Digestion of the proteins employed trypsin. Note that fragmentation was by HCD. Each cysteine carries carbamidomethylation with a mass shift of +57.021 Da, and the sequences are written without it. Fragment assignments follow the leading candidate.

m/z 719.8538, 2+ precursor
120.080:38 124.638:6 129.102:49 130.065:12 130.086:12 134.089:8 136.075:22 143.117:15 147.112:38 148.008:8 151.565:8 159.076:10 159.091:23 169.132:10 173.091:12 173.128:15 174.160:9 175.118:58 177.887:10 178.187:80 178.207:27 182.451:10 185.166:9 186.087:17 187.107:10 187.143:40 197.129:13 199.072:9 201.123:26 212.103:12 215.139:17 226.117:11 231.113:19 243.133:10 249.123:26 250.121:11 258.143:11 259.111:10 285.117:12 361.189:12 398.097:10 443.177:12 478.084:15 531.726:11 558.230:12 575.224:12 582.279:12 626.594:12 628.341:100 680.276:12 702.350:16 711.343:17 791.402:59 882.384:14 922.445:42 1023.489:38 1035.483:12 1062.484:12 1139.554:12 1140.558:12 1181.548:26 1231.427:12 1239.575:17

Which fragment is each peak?
175.118: y1; 361.189: y3; 628.341: y6; 791.402: y7; 922.445: y8; 1023.489: y9; 1181.548: y11; 201.123: b2; 258.143: b3; 582.279: y11-H2O++; 173.128: a2; 711.343: precursor-NH3++; 136.075: Y immonium

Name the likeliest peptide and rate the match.
* LSGGTTMYPGIADR: firm